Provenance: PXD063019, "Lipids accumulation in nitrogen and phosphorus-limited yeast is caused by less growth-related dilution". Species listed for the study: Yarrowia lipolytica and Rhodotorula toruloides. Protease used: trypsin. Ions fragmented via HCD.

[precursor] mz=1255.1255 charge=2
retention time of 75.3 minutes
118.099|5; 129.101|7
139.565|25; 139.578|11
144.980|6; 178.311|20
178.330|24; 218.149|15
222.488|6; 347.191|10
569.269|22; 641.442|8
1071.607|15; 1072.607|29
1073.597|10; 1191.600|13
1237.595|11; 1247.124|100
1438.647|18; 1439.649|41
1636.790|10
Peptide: EARPDYYELVSDPVSLNTIEAK
Probability: 0.60
Runners-up: another sequence or form (prob. 0.40)
Ion assignments: 218.15 is y2, 347.19 is y3, 1071.61 is y10, 569.27 is b5, 1438.65 is b12, 129.10 is y1-H2O